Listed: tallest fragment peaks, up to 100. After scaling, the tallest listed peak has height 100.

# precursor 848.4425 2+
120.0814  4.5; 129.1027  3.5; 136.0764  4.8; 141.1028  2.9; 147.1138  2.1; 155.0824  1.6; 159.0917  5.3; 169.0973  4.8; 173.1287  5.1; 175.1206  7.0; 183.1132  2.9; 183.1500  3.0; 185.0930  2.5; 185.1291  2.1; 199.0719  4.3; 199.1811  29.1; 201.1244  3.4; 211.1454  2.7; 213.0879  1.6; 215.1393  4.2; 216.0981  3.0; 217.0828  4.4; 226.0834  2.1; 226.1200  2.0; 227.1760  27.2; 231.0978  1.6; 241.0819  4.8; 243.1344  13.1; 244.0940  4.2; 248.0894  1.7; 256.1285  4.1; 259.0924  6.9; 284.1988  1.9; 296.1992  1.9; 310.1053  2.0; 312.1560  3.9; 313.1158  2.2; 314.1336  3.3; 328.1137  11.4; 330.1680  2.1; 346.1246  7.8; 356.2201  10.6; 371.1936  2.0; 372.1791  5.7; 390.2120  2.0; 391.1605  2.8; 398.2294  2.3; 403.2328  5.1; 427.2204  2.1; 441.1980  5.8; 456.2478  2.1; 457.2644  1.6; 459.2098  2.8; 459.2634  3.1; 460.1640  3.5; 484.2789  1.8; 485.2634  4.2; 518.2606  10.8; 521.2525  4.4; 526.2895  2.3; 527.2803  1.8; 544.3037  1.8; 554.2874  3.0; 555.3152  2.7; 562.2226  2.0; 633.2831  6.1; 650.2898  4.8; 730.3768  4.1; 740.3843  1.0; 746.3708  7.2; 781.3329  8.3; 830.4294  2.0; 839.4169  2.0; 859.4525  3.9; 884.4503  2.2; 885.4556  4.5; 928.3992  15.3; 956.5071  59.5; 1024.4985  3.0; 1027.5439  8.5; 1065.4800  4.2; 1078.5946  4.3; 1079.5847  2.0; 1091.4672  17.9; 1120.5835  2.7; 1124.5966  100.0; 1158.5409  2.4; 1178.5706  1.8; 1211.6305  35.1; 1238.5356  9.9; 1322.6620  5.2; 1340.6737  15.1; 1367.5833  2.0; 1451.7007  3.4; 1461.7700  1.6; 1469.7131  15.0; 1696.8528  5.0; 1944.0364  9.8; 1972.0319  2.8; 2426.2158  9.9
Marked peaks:
int PA-CO	141.1028
int PA	169.0973
y1	175.1206
int PL-CO	183.1500
int SP	185.0930
int ES-H2O	199.0719
a2	199.1811
int PL	211.1454
int LE-CO	215.1393
int ES	217.0828
b2	227.1760
int EE-CO	231.0978
int EE-H2O	241.0819
int LE	243.1344
int SPA	256.1285
int EE	259.0924
int ESP	314.1336
int EES-H2O	328.1137
int EES	346.1246
b3	356.2201
int LEE	372.1791
y3	403.2328
a4	457.2644
int LEES	459.2098
b4	485.2634
y4	518.2606
b5-H2O	554.2874
y5	633.2831
b7	740.3843
y6	746.3708
y7	859.4525
y8	956.5071
y9	1027.5439
y10	1124.5966
y11	1211.6305
y12-H2O	1322.6620
y12	1340.6737
y13-H2O	1451.7007
y13	1469.7131
Call: ILEESPAPLLDDVT(+27.99)R
Estimated confidence: 90%
Modifications: formylation on T14; Molecular formula: C74H122N18O27; Calculated monoisotopic mass: 1694.8727 Da; Precursor error: -1.3 ppm; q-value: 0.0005; From protein: Uncharacterized protein (SMACR_01282, A0A8S8ZXI4); Protein's organism: Sordaria macrospora; Residues the ladder does not order: V13-T14

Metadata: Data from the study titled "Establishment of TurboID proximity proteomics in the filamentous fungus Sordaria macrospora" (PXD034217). The biological material was derived from Sordaria macrospora. The sample: material: mycelium; medium: Sordaria Westergaard's medium with 50 nM biotin and 40 mg/L arginine; time: 4 days growth; treatment: biotin boost 10 µM, 30 min; extract: biotin affinity purification (Strep-Tactin). The protease used was trypsin. Run on Q Exactive HF. Charge deconvolution was applied to those fragments whose charge was readable.